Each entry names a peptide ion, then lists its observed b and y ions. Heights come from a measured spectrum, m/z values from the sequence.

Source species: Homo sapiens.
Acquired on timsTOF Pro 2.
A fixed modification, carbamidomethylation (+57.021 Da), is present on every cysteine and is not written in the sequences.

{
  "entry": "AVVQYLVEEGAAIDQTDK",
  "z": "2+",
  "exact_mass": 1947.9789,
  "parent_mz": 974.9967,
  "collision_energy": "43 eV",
  "ms2": [[398.2398, 100, "b4+"], [561.3031, 56, "b5+"], [606.2729, 68, "y5+"], [674.3872, 83, "b6+"], [719.3570, 41, "y6+"], [773.4556, 13, "b7+"], [790.3941, 32, "y7+"], [861.4312, 60, "y8+"], [918.4527, 85, "y9+"], [1031.5408, 41, "b9+"], [1047.4952, 61, "y10+"], [1159.5994, 48, "b11+"], [1176.5378, 44, "y11+"], [1275.6063, 30, "y12+"], [1343.7206, 82, "b13+"], [1388.6903, 56, "y13+"]]
}

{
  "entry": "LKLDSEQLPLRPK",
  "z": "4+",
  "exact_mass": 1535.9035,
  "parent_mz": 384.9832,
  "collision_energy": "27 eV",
  "ms2": [[305.7054, 100, "y5++"], [355.2704, 55, "b3+"], [400.2667, 45, "y3+"], [513.3508, 71, "y4+"], [557.3293, 55, "b5+"], [569.3293, 36, "b10++"], [610.4035, 72, "y5+"], [712.4170, 48, "y12++"]]
}

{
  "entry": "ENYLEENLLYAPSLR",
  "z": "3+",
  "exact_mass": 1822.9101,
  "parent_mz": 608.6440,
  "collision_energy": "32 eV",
  "ms2": [[244.0928, 33, "b2+"], [375.2350, 25, "y3+"], [407.1561, 34, "b3+"], [472.2878, 93, "y4+"], [520.2402, 48, "b4+"], [543.3250, 100, "y5+"], [649.2828, 71, "b5+"], [706.3882, 79, "y6+"], [709.3879, 42, "y12++"], [778.3254, 37, "b6+"], [819.4723, 53, "y7+"], [892.3683, 48, "b7+"], [932.5564, 48, "y8+"], [1005.4524, 20, "b8+"]]
}

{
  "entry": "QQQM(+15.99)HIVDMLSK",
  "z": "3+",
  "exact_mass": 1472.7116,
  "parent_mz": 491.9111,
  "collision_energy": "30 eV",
  "ms2": [[234.1448, 7, "y2+"], [257.1244, 59, "b2+"], [385.1830, 11, "b3+"], [471.7575, 50, "y8++"], [478.2694, 18, "y4+"], [593.2963, 100, "y5+"], [609.3045, 27, "y10++"], [669.2773, 22, "b5+"], [692.3647, 49, "y6+"], [805.4488, 26, "y7+"], [996.4567, 23, "b8+"]]
}

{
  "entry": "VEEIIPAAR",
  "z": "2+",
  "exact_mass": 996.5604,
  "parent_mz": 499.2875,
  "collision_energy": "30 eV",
  "ms2": [[229.1183, 49, "b2+"], [246.1561, 19, "y2+"], [317.1932, 52, "y3+"], [358.1609, 90, "b3+"], [414.2459, 71, "y4+"], [471.2449, 47, "b4+"], [527.3300, 100, "y5+"], [584.3290, 55, "b5+"], [640.4141, 39, "y6+"], [752.4189, 23, "b7+"], [769.4567, 61, "y7+"], [898.4993, 24, "y8+"]]
}

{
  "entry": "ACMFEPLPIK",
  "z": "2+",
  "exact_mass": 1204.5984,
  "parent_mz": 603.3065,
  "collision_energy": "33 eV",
  "ms2": [[260.1969, 59, "y2+"], [357.2496, 73, "y3+"], [567.3865, 100, "y5+"], [696.4291, 84, "y6+"], [843.4975, 80, "y7+"], [849.3633, 51, "b7+"], [946.4161, 29, "b8+"], [974.5380, 55, "y8+"], [1134.5686, 44, "y9+"]]
}

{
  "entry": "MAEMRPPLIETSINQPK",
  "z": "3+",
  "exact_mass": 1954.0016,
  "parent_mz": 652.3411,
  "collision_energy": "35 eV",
  "ms2": [[244.1656, 86, "y2+"], [332.1275, 56, "b3+"], [358.6646, 96, "b6++"], [486.2671, 53, "y4+"], [599.3511, 96, "y5+"], [619.2690, 46, "b5+"], [620.3508, 74, "y11++"], [668.8772, 90, "y12++"], [686.3832, 69, "y6+"], [716.3218, 97, "b6+"], [787.4308, 46, "y7+"], [876.9693, 100, "y15++"], [912.4879, 96, "y16++"], [916.4734, 52, "y8+"], [926.4587, 56, "b8+"], [1029.5575, 55, "y9+"], [1039.5427, 35, "b9+"], [1336.7471, 42, "y12+"]]
}

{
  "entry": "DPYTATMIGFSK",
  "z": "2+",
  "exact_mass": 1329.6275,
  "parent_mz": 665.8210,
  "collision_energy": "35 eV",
  "ms2": [[213.0870, 51, "b2+"], [376.1503, 88, "b3+"], [438.2347, 99, "y4+"], [477.1980, 47, "b4+"], [551.3188, 53, "y5+"], [649.2828, 23, "b6+"], [682.3593, 35, "y6+"], [780.3232, 32, "b7+"], [783.4069, 71, "y7+"], [854.4440, 100, "y8+"], [893.4073, 38, "b8+"], [955.4918, 74, "y9+"], [1118.5551, 10, "y10+"], [1184.5293, 35, "b11+"]]
}

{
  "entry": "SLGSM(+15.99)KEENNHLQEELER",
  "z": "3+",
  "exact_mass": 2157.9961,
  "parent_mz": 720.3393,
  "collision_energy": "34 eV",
  "ms2": [[345.1768, 74, "b4+"], [417.2456, 45, "y3+"], [527.2698, 73, "y8++"], [546.2882, 93, "y4+"], [622.2722, 93, "b11++"], [675.3308, 61, "y5+"], [678.8143, 25, "b12++"], [705.8340, 100, "y11++"], [803.3893, 40, "y6+"], [907.9205, 71, "y14++"], [916.4734, 81, "y7+"], [979.9473, 95, "y16++"], [992.4354, 40, "b9+"]]
}

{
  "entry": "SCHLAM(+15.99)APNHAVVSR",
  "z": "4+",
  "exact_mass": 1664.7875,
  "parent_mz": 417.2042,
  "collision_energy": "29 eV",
  "ms2": [[262.1510, 26, "y2+"], [334.6956, 56, "y6++"], [361.2194, 100, "y3+"], [385.1289, 38, "b3+"], [394.1649, 26, "b7++"], [440.2434, 52, "y8++"], [460.2878, 63, "y4+"], [475.7620, 53, "y9++"], [498.2129, 23, "b4+"], [531.3250, 100, "y5+"], [569.2501, 32, "b5+"], [641.3403, 25, "y12++"], [668.3839, 74, "y6+"], [716.2855, 18, "b6+"], [782.4268, 27, "y7+"], [787.3226, 36, "b7+"], [879.4796, 22, "y8+"], [950.5167, 8, "y9+"]]
}

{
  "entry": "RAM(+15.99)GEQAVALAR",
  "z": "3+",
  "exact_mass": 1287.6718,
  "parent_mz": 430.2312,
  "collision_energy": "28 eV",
  "ms2": [[345.1554, 46, "b6++"], [359.2401, 30, "y3+"], [375.1809, 30, "b3+"], [430.2773, 100, "y4+"], [432.2024, 34, "b4+"], [529.3456, 31, "y5+"], [561.2449, 28, "b5+"], [600.3828, 30, "y6+"], [689.3035, 24, "b6+"], [728.4413, 29, "y7+"], [760.3406, 17, "b7+"]]
}

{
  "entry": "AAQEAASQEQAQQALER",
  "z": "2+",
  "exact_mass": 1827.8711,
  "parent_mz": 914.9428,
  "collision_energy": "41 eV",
  "ms2": [[271.1401, 100, "b3+"], [304.1616, 61, "y2+"], [400.1827, 47, "b4+"], [417.2456, 52, "y3+"], [471.2198, 45, "b5+"], [488.2827, 85, "y4+"], [542.2569, 51, "b6+"], [616.3413, 58, "y5+"], [629.2889, 38, "b7+"], [744.3999, 23, "y6+"], [757.3475, 22, "b8+"], [815.4370, 36, "y7+"], [886.3901, 53, "b9+"], [943.4955, 67, "y8+"], [1014.4487, 32, "b10+"], [1072.5382, 37, "y9+"], [1085.4858, 34, "b11+"], [1200.5968, 29, "y10+"], [1213.5443, 34, "b12+"], [1341.6029, 29, "b13+"], [1358.6659, 15, "y12+"], [1412.6400, 42, "b14+"], [1429.7030, 42, "y13+"]]
}